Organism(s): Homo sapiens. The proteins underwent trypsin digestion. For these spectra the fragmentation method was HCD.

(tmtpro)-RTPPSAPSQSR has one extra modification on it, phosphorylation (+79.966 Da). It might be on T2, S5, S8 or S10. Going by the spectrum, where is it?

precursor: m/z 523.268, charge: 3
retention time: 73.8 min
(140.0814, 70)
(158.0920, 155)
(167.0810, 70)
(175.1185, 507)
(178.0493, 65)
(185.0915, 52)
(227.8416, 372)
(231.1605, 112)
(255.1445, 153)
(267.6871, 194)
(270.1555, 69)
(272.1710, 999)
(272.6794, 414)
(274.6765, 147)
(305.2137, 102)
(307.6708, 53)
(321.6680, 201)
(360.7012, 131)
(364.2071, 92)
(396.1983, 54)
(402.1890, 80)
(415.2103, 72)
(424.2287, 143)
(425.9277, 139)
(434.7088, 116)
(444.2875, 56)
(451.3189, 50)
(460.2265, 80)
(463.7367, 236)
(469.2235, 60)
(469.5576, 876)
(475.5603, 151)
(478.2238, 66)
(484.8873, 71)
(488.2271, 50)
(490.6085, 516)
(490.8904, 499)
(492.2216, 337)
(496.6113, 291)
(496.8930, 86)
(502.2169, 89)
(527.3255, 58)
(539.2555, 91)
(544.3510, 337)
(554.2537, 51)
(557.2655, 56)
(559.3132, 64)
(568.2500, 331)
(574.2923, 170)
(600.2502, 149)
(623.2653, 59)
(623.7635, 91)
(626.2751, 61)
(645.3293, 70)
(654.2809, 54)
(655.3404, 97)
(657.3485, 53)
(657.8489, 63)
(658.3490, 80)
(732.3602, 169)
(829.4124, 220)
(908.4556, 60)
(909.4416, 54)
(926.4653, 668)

It is T2, and not S5, that fits y9(2+) at 463.7367, y8 at 829.4124 and y9 at 926.4653. Localization to T2 is in line with y9(2+) at 463.7367, y8 at 829.4124 and y9 at 926.4653; localization to S8 is not. Compatible with y9(2+) at 463.7367, y8 at 829.4124 and y9 at 926.4653: T2. Not compatible: S10. T2 bears the modification, and the peptide is (tmtpro)-RT(ph)PPSAPSQSR.

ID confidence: firm, 99%
Peaks accounted for: 175.12 -> y1 +R | 574.29 -> y5 | 645.33 -> y6 +A | 732.36 -> y7 +S | 829.41 -> y8 +P | 415.21 -> y8(2+) | 926.47 -> y9 +P | 463.74 -> y9(2+) | 231.16 -> b1(2+) +(tmtpro)-R | 321.67 -> b2(2+) +T(ph) | 158.09 -> y1-17 | 557.27 -> y5-17 | 908.46 -> y9-18 | 909.44 -> y9-17 | 544.35 -> b2-98 | 272.68 -> b2-98(2+) | 490.61 -> p-98(3+) | 305.21 -> intact tag